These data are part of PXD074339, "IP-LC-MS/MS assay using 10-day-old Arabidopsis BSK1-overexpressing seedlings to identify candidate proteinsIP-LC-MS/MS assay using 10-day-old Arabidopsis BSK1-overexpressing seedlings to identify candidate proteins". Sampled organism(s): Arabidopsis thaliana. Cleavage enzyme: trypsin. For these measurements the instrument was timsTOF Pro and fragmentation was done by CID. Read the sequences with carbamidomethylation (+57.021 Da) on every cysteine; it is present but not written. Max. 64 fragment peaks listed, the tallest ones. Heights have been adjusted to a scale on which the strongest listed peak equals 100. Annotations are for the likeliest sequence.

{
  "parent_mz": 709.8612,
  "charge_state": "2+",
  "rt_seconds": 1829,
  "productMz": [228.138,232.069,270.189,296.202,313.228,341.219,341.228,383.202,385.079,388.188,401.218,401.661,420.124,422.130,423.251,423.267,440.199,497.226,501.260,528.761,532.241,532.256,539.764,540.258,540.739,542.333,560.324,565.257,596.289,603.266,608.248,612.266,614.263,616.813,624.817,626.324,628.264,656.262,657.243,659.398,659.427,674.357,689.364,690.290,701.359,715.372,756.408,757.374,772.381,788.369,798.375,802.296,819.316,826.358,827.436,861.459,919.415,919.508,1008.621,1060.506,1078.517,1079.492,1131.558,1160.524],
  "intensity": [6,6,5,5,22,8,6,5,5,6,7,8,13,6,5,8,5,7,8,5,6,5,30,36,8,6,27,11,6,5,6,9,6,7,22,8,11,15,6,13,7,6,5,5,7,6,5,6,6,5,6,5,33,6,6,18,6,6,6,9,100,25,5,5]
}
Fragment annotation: 423.267 y3 +YLK | 560.324 y4 +H | 659.398 y5 +V | 861.459 y7 +SD | 1078.517 y9 +CG | 539.764 y9++ | 624.817 y11++ +GI | 674.357 y12++ +V | 228.138 b3 +AVG | 341.219 b4 +I | 501.260 b5 +C | 756.408 y6-H2O | 1060.506 y9-H2O | 313.228 a4 | 701.359 p-NH3++ | 420.124 int CGSD
Candidates:
1. AVGICGSDVHYLK 99%
Modifications: only the fixed ones
Elemental formula: C62H99N17O19S
Theoretical neutral mass: 1417.7024 Da
Intensity explained: 44%
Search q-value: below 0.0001
Protein's organism: Arabidopsis thaliana
Measured neutral mass: 1417.708 Da
Residues whose order the peaks leave open: S7-D8, Y11-K13